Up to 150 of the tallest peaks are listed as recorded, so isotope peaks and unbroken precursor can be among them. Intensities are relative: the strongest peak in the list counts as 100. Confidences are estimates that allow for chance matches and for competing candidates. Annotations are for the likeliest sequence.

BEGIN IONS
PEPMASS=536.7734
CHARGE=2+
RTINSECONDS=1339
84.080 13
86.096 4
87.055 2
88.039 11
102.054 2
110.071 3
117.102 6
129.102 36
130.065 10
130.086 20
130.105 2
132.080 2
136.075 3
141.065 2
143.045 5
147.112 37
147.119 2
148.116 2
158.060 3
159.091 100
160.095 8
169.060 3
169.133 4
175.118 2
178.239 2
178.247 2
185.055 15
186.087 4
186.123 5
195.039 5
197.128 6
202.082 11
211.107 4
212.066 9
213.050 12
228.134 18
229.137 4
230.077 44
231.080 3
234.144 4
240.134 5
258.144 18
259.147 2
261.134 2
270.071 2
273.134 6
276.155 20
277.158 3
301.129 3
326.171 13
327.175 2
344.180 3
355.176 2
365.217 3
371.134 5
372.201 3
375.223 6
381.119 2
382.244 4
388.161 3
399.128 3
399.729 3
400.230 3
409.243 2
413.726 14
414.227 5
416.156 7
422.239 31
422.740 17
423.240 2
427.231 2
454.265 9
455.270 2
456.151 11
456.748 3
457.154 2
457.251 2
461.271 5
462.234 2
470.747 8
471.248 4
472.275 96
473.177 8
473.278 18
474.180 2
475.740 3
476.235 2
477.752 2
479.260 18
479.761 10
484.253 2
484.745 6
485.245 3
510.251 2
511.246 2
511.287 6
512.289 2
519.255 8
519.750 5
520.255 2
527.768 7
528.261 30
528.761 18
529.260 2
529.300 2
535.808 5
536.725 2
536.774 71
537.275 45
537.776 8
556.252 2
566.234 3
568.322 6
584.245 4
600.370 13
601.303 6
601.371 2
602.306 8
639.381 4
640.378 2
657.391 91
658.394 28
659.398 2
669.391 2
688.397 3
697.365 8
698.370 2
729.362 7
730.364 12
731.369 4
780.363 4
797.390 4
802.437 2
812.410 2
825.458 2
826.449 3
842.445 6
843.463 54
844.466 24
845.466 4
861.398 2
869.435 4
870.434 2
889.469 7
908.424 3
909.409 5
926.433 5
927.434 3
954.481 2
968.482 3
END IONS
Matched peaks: 147.112 [y1 +K], 276.155 [y2 +E], 375.223 [y3 +V], 472.275 [y4 +P], 600.370 [y5 +K], 657.391 [y6 +G], 843.463 [y7 +W], 422.239 [y7^2], 479.260 [y8^2 +N], 230.077 [b2 +DN], 416.156 [b3 +W], 473.177 [b4 +G], 797.390 [b7 +KPV], 926.433 [b8 +E], 129.102 [y1-18], 130.086 [y1-17], 258.144 [y2-18], 454.265 [y4-18], 639.381 [y6-18], 825.458 [y7-18], 826.449 [y7-17], 413.726 [y7-17^2], 470.747 [y8-17^2], 212.066 [b2-18], 213.050 [b2-17], 399.128 [b3-17], 456.151 [b4-17], 584.245 [b5-17], 780.363 [b7-17], 908.424 [b8-18], 909.409 [b8-17], 88.039 [a1], 202.082 [a2], 388.161 [a3], 527.768 [precursor-18^2], 528.261 [precursor-17^2], 536.774 [precursor^2], 169.133 [int(PV-28)], 186.123 [int(GK)], 197.128 [int(PV)], 273.134 [int(NW-28)], 301.129 [int(NW)], 326.171 [int(PVE)], 372.201 [int(WGK)], 382.244 [int(GKPV)], 84.080 [immonium K-17], 87.055 [immonium N], 102.054 [immonium E], 159.091 [immonium W], 130.105 [y1-18+i], 148.116 [y1+i], 160.095 [immonium W+i], 231.080 [b2+i], 259.147 [y2-18+i], 277.158 [y2+i], 327.175 [int(PVE)+i], 414.227 [y7-17^2+i], 422.740 [y7^2+i], 423.240 [y7^2+2i], 455.270 [y4-18+i], 457.154 [b4-17+i], 471.248 [y8-17^2+i], 473.278 [y4+i], 474.180 [b4+i], 479.761 [y8^2+i], 528.761 [precursor-17^2+i], 529.260 [precursor-17^2+2i], 537.275 [precursor^2+i], 537.776 [precursor^2+2i], 601.371 [y5+i], 640.378 [y6-18+i], 658.394 [y6+i], 659.398 [y6+2i], 844.466 [y7+i], 845.466 [y7+2i], 927.434 [b8+i]
Call: DNWGKPVEK
Estimated confidence: 99%
PTMs: none | Elemental formula: C48H73N13O15 | Calculated mass: 1071.5349 Da | Mass error: -2.5 ppm | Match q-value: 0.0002 | Neutral mass: 1071.532 Da

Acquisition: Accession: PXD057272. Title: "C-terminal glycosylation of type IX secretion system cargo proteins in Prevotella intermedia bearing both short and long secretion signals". Sample: Prevotella intermedia ATCC 25611 = DSM 20706. Sample details: strain: ATCC 25611; medium: brain-heart infusion and tryptic soy broth with hemin, vitamin K and cysteine; time: 24 h growth. The digest was prepared with trypsin. Instrument = Orbitrap Fusion Lumos; fragmentation = HCD.